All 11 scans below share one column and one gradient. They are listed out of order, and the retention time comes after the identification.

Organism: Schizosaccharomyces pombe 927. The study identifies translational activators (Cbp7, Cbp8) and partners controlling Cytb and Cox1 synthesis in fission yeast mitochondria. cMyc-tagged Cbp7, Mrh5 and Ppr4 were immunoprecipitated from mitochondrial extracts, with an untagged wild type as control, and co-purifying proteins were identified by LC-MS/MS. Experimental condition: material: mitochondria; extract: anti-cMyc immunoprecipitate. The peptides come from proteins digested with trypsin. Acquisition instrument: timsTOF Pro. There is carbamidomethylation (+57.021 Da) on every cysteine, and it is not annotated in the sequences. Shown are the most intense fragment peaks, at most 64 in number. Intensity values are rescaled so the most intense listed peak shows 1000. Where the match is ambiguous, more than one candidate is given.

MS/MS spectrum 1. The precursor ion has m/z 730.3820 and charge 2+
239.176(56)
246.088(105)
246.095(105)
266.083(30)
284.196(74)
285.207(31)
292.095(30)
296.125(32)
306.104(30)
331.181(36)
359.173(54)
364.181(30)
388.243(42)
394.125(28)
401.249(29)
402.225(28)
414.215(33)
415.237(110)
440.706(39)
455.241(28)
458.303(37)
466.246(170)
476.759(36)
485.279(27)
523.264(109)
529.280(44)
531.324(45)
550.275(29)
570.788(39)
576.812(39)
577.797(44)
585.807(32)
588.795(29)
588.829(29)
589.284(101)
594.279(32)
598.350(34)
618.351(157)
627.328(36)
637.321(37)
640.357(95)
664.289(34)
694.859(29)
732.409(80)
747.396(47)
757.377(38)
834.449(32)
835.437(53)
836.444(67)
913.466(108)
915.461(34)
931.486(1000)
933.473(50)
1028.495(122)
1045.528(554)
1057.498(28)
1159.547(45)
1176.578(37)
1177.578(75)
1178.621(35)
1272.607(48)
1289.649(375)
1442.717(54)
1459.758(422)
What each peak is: [(531.32, "y(4)"), (618.35, "y(5) +S"), (747.40, "y(6) +E"), (931.49, "y(8) +PS"), (466.25, "y(8)++"), (1045.53, "y(9) +N"), (523.26, "y(9)++"), (1176.58, "y(10) +M"), (588.80, "y(10)++"), (1289.65, "y(11) +I"), (694.86, "y(12)++ +V"), (284.20, "b(3) +AVI"), (415.24, "b(4) +M"), (529.28, "b(5) +N"), (585.81, "b(11)++"), (913.47, "y(8)-H2O"), (1028.50, "y(9)-NH3"), (1159.55, "y(10)-NH3"), (1272.61, "y(11)-NH3"), (576.81, "b(11)-H2O++"), (1459.76, "prec"), (246.09, "int. MN"), (359.17, "int. IMN")]
ID: AVIMNPSESLKDR [0.99]
tR = 50.9 min

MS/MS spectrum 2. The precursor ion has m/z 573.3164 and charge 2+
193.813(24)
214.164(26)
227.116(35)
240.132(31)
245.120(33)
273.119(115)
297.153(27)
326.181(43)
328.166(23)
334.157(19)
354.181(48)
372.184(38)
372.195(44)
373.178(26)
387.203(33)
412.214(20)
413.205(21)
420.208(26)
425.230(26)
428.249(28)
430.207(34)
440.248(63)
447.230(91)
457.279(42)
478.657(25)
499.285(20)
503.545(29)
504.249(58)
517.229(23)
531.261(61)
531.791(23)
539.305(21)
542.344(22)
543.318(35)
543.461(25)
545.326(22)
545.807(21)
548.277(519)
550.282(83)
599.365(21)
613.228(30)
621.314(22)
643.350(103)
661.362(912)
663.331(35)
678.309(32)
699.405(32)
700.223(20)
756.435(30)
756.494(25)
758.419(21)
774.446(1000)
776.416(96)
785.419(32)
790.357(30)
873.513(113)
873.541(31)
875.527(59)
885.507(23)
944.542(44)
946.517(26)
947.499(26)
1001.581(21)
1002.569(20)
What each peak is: [(447.23, "y(4)"), (548.28, "y(5) +T"), (661.36, "y(6) +L"), (774.45, "y(7) +L"), (873.51, "y(8) +V"), (944.54, "y(9) +A"), (1001.58, "y(10) +G"), (273.12, "b(4)"), (372.18, "b(5) +V"), (699.41, "b(8) +LLT"), (430.21, "y(4)-NH3"), (643.35, "y(6)-H2O"), (756.44, "y(7)-H2O"), (354.18, "b(5)-H2O")]
ID: GSGAVLLTSQGR [0.99]
tR = 44.8 min

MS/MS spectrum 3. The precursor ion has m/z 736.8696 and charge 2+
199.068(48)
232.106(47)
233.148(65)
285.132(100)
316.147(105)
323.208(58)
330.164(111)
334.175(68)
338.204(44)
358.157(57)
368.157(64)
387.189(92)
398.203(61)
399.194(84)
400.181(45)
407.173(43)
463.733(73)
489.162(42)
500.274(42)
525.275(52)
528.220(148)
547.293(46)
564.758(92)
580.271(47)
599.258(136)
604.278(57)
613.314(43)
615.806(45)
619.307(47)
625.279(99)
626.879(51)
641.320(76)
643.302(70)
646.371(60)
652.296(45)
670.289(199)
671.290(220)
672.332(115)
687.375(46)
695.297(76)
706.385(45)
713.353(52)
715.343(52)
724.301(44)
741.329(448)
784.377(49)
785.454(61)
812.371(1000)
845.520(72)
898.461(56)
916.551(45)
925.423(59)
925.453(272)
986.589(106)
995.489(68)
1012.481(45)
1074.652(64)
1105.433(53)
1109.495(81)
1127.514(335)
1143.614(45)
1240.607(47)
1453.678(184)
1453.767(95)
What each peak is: [(233.15, "y(2) +TI"), (285.13, "b(2) +FH"), (528.22, "b(4) +QD"), (599.26, "b(5) +A"), (670.29, "b(6) +A"), (741.33, "b(7) +A"), (812.37, "b(8) +A"), (925.45, "b(9) +L"), (1012.48, "b(10) +S"), (1127.51, "b(11) +D"), (1240.61, "b(12) +I"), (785.45, "y(8)-H2O"), (652.30, "b(6)-H2O"), (724.30, "b(7)-NH3"), (1109.50, "b(11)-H2O"), (784.38, "a(8)"), (330.16, "int. DIT"), (387.19, "int. ALSD")]
ID: FHQDAAAALSDITI [0.99]
tR = 80.4 min

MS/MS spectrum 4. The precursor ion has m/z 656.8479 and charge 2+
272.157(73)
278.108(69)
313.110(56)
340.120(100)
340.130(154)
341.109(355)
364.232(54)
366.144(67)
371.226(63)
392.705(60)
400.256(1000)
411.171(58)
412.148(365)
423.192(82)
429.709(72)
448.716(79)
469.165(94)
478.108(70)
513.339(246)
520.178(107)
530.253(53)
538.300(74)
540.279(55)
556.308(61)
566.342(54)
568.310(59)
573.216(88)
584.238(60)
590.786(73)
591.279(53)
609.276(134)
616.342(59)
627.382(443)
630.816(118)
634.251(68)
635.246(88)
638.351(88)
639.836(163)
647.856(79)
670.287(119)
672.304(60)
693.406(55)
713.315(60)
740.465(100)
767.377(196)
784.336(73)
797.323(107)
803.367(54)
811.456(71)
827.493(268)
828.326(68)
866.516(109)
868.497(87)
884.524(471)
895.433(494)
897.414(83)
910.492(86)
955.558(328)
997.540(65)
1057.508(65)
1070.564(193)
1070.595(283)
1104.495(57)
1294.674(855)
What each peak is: [(400.26, "y(4)"), (513.34, "y(5) +L"), (627.38, "y(6) +N"), (740.47, "y(7) +I"), (827.49, "y(8) +S"), (884.52, "y(9) +G"), (955.56, "y(10) +A"), (1070.60, "y(11) +D"), (866.52, "y(9)-H2O"), (341.11, "b(3)-NH3"), (412.15, "b(4)-NH3"), (469.17, "b(5)-NH3"), (895.43, "b(9)-H2O")]
ID: QNDAGSINLPVGK [0.99]
tR = 57.0 min

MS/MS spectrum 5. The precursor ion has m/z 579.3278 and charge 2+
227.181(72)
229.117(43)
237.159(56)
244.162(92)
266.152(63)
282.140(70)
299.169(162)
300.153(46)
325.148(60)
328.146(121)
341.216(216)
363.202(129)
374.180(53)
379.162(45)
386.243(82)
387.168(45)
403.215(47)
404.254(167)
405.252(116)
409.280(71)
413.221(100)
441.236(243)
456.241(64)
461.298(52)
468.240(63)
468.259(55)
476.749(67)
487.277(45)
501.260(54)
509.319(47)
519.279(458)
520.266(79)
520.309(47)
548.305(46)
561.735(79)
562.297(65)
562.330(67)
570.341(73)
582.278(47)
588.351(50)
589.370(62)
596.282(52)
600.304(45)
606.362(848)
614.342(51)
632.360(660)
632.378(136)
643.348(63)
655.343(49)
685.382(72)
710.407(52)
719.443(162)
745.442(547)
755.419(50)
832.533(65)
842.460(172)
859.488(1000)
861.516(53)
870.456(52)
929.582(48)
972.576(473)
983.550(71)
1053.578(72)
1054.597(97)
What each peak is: [(404.25, "y(4)"), (519.28, "y(5) +D"), (632.36, "y(6) +L"), (745.44, "y(7) +L"), (859.49, "y(8) +N"), (972.58, "y(9) +I"), (299.17, "b(3) +NAI"), (413.22, "b(4) +N"), (386.24, "y(4)-H2O"), (501.26, "y(5)-H2O"), (614.34, "y(6)-H2O"), (842.46, "y(8)-NH3"), (282.14, "b(3)-NH3"), (229.12, "int. LD"), (341.22, "int. INL")]
ID: NAINLLDSGLK [0.99]
tR = 71.4 min

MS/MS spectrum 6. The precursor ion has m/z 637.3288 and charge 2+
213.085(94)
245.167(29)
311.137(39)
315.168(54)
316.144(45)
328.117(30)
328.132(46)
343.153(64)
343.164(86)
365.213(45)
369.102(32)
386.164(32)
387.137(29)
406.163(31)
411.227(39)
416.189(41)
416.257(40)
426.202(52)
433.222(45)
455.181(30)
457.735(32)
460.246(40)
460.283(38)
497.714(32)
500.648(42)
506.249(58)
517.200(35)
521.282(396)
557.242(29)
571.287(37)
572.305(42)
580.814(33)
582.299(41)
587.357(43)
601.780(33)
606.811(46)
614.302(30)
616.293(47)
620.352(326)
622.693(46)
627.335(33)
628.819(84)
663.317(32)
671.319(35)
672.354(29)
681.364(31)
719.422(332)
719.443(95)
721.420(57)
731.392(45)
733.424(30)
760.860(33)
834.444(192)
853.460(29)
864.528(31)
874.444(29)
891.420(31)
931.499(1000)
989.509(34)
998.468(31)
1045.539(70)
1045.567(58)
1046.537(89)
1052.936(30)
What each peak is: [(521.28, "y(4)"), (620.35, "y(5) +V"), (719.42, "y(6) +V"), (834.44, "y(7) +D"), (931.50, "y(8) +P"), (1045.54, "y(9) +N"), (343.16, "b(3) +DLN"), (433.22, "y(3)-NH3"), (457.74, "y(8)-NH3++"), (315.17, "a(3)"), (628.82, "prec-NH3++"), (213.09, "int. PD"), (411.23, "int. PDVV"), (1046.54, "y(9) iso1")]
ID: DLNPDVVAFQR [0.99]
tR = 72.4 min

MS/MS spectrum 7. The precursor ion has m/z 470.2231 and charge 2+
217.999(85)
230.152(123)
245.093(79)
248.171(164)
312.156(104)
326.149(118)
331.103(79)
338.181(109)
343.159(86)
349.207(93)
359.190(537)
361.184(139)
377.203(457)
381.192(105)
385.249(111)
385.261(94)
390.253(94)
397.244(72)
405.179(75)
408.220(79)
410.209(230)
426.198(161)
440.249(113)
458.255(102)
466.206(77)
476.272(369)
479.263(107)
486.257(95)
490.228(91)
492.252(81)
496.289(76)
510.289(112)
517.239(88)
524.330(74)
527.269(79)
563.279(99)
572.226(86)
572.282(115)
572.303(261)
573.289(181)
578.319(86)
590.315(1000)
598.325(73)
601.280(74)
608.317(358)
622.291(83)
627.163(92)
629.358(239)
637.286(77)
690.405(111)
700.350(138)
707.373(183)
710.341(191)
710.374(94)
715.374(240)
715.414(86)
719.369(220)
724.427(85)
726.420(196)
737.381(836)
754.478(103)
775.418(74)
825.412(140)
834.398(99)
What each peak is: [(377.20, "y(3) +ETK"), (476.27, "y(4) +V"), (590.32, "y(5) +N"), (737.38, "y(6) +F"), (230.15, "y(2)-H2O"), (359.19, "y(3)-H2O"), (458.26, "y(4)-H2O"), (572.30, "y(5)-H2O"), (573.29, "y(5)-NH3"), (719.37, "y(6)-H2O"), (343.16, "int. NVE"), (490.23, "int. FNVE")]
ID: DSFNVETK [0.99]
tR = 40.4 min

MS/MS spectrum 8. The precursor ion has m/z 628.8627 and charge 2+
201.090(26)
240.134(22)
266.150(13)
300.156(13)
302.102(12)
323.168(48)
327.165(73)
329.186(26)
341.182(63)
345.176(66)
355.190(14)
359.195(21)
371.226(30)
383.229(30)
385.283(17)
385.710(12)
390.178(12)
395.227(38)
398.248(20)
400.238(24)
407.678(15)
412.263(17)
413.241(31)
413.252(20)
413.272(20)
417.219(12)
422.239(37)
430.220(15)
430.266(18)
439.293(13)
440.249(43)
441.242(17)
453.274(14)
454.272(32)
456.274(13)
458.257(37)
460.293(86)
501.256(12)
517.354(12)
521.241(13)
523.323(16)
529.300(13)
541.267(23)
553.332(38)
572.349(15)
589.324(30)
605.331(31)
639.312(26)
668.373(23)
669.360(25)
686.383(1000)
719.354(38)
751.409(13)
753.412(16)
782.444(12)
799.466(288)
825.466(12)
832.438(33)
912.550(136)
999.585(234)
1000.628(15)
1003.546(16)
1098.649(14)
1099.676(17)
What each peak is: [(460.29, "y(4)"), (589.32, "y(5) +E"), (686.38, "y(6) +P"), (799.47, "y(7) +L"), (400.24, "y(7)++"), (912.55, "y(8) +L"), (999.59, "y(9) +S"), (1098.65, "y(10) +V"), (345.18, "b(4)"), (458.26, "b(5) +L"), (668.37, "y(6)-H2O"), (669.36, "y(6)-NH3"), (782.44, "y(7)-NH3"), (240.13, "b(3)-H2O"), (327.17, "b(4)-H2O"), (440.25, "b(5)-H2O"), (553.33, "b(6)-H2O"), (430.27, "a(5)"), (371.23, "int. AVSL"), (413.27, "int. VSLL")]
ID: SAVSLLPELTAR [0.99]
tR = 78.6 min

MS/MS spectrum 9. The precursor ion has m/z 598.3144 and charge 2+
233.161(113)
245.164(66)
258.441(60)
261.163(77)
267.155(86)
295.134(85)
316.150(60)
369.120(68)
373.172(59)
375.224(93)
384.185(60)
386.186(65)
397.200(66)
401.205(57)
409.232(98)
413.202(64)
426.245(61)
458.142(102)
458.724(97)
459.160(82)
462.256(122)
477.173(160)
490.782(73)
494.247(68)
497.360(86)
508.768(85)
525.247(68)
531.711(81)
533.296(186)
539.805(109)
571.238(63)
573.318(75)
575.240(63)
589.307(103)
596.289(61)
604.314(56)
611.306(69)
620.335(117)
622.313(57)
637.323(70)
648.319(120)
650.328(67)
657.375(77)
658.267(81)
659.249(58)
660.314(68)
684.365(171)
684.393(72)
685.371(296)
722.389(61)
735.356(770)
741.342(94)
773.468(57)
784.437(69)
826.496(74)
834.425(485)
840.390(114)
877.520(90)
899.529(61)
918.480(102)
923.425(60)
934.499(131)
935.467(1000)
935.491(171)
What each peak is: [(375.22, "y(3) +DLK"), (462.26, "y(4) +S"), (533.30, "y(5) +A"), (267.16, "y(5)++"), (648.32, "y(6) +D"), (735.36, "y(7) +S"), (834.43, "y(8) +V"), (935.47, "y(9) +T"), (261.16, "b(2) +FL"), (316.15, "y(6)-NH3++"), (233.16, "a(2)"), (589.31, "prec-H2O++"), (373.17, "int. VSDA")]
ID: FLTVSDASDLK [0.99]
tR = 63.5 min

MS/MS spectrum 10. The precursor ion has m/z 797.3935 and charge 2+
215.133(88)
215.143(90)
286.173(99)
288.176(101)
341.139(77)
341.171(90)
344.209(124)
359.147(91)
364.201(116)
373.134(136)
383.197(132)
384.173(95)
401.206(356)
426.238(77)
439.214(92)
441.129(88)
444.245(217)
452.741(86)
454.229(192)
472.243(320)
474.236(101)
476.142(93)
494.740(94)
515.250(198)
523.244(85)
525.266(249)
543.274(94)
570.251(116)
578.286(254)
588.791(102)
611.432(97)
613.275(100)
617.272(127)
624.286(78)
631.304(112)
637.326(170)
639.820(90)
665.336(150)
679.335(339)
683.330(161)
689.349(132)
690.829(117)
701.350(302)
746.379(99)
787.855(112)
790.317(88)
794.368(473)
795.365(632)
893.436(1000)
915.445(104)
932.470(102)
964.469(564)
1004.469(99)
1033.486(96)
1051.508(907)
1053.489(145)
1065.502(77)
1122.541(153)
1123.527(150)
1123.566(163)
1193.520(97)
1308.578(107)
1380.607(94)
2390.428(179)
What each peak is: [(578.29, "y(5)"), (679.34, "y(6) +T"), (794.37, "y(7) +D"), (893.44, "y(8) +V"), (964.47, "y(9) +A"), (1051.51, "y(10) +S"), (1122.54, "y(11) +A"), (1308.58, "y(13) +DA"), (215.14, "b(2) +TL"), (286.17, "b(3) +A"), (401.21, "b(4) +D"), (472.24, "b(5) +A"), (543.27, "b(6) +A"), (701.35, "b(8) +SA"), (915.45, "b(10) +VD"), (474.24, "y(4)-NH3"), (1033.49, "y(10)-H2O"), (383.20, "b(4)-H2O"), (454.23, "b(5)-H2O"), (525.27, "b(6)-H2O"), (683.33, "b(8)-H2O"), (444.25, "a(5)")]
ID: TLADAASAVDTSQSTR [0.99]
tR = 50.8 min

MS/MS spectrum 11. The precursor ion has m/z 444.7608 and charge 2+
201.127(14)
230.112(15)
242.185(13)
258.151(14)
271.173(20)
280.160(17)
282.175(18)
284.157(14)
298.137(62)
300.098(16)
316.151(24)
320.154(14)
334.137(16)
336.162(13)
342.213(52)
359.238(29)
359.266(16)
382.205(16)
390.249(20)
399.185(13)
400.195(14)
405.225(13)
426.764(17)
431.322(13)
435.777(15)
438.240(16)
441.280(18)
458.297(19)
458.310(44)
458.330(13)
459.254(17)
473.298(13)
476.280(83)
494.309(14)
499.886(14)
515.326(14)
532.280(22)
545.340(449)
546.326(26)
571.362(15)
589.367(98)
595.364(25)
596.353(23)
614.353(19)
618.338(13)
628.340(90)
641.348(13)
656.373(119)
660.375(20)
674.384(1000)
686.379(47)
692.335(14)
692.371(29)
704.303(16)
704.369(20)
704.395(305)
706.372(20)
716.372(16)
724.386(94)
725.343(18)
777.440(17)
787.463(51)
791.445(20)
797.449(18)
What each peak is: [(359.24, "y(3) +LAR"), (458.31, "y(4) +V"), (545.34, "y(5) +S"), (674.38, "y(6) +E"), (787.46, "y(7) +I"), (342.21, "y(3)-NH3"), (441.28, "y(4)-NH3"), (656.37, "y(6)-H2O"), (298.14, "int. ESV-H2O"), (316.15, "int. ESV")]
ID: TIESVLAR [0.99]
tR = 51.8 min